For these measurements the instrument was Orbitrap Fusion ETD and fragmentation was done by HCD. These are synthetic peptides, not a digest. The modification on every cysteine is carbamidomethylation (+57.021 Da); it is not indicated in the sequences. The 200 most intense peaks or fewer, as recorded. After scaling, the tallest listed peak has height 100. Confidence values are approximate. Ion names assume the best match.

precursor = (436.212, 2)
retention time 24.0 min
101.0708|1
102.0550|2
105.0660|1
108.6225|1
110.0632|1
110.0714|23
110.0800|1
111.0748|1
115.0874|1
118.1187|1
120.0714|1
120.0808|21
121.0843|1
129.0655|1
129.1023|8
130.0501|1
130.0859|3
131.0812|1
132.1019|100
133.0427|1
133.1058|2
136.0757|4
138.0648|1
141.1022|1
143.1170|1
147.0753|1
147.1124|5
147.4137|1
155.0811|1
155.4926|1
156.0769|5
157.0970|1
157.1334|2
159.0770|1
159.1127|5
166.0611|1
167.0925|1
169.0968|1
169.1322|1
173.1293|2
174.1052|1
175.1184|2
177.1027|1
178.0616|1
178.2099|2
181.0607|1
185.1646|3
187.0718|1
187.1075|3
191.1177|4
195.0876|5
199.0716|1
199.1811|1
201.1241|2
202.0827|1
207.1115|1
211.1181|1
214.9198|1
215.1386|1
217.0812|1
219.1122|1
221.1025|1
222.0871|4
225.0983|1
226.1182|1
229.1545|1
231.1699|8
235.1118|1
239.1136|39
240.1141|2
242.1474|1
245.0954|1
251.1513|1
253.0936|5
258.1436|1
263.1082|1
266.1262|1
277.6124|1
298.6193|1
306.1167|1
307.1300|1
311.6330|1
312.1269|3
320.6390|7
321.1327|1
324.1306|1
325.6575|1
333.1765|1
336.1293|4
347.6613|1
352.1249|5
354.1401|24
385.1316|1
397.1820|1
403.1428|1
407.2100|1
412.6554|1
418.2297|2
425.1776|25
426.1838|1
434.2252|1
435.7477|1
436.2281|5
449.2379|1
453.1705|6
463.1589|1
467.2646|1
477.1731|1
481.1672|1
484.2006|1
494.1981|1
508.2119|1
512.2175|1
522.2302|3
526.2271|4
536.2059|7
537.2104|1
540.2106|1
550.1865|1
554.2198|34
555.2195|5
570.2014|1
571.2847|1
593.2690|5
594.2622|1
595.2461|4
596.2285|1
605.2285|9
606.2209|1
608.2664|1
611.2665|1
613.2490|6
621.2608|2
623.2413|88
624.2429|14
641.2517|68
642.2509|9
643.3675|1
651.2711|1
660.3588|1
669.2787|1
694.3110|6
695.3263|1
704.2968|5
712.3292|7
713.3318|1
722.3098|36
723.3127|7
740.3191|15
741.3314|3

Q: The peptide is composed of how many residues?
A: The peptide is 8 residues long.

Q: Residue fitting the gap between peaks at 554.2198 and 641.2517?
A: The distance between the peaks is 87.0319, which fits the residue mass of serine (S), 87.0320.

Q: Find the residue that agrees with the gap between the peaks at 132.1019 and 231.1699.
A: gap=99.0680; residue=valine (V); residue mass=99.0684

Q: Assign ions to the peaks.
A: y1 (132.1019), y2 (231.1699), b2 (239.1136), b3 (354.1401), b4 (425.1776), b5 (554.2198), b5++ (277.6124), b6 (641.2517), b6++ (321.1327), b7 (740.3191), b2-H2O (221.1025), b3-H2O (336.1293), b5-H2O (536.2059), b6-H2O (623.2413), b6-H2O++ (312.1269), b7-H2O (722.3098), a2 (211.1181), a4 (397.1820), a5 (526.2271), a6 (613.2490), a7 (712.3292), internal DA-CO (159.0770), internal SV-CO (159.1127), internal SV-H2O (169.0968), internal DA (187.0718), internal SV (187.1075), internal ES-H2O (199.0716), internal ES (217.0812), internal HD-CO (225.0983), internal HD (253.0936), internal HDA (324.1306), internal DAES (403.1428), internal HDAE (453.1705), imm(E) (102.0550), imm(H) (110.0714), imm(H) isotope (111.0748), y1 isotope (133.1058), b2 isotope (240.1141), b4 isotope (426.1838), b5-H2O isotope (537.2104), b5 isotope (555.2195), b6-H2O isotope (624.2429), b6 isotope (642.2509), a7 isotope (713.3318), b7-H2O isotope (723.3127), b7 isotope (741.3314)

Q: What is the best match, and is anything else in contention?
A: THDAESVL
Chance of being right: 0.99

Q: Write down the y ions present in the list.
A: y1 and y2.

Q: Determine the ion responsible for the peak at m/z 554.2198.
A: Peak m/z 554.2198 -> b5: the first 5 residues (THDAE), charge 1+.